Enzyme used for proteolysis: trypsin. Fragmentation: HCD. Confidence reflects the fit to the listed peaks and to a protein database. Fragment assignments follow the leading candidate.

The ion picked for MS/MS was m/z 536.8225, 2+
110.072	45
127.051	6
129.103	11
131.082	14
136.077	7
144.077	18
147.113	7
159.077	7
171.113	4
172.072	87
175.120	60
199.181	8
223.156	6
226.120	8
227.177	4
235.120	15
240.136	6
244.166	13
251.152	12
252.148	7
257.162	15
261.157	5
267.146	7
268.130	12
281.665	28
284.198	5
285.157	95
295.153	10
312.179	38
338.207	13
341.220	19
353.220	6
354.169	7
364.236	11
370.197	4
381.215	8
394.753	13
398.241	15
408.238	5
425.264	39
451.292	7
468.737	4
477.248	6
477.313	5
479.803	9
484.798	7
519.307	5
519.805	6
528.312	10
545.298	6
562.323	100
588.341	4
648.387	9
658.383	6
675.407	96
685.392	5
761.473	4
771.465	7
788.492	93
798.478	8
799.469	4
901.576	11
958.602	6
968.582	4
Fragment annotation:
ion	m/z
y1 +R	175.120
y2 +H	312.179
y3 +I	425.264
y4 +H	562.323
y4++	281.665
y5 +L	675.407
y5++	338.207
y6 +L	788.492
y6++	394.753
y7 +L	901.576
y7++	451.292
y8 +G	958.602
y8++	479.803
b2 +NG	172.072
b3 +L	285.157
b4 +L	398.241
b6 +LH	648.387
b7 +I	761.473
y2-NH3	295.153
y3-NH3	408.238
y4-NH3	545.298
y5-NH3	658.383
y6-NH3	771.465
b3-H2O	267.146
b3-NH3	268.130
b4-NH3	381.215
a2	144.077
a3	257.162
prec-NH3++	528.312
internal GL	171.113
internal LL-CO	199.181
internal LH-CO	223.156
internal LL	227.177
internal LH	251.152
internal GLL	284.198
internal LLH	364.236
Imm-H	110.072
Suggested sequence: NGLLLHIHR (0.99)
Modified residues: none | Molecular formula: C48H81N17O11 | Precursor error: +0.3 ppm | Bonds covered: 8 of 8 | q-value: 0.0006 | Specificity: one end was not made by the enzyme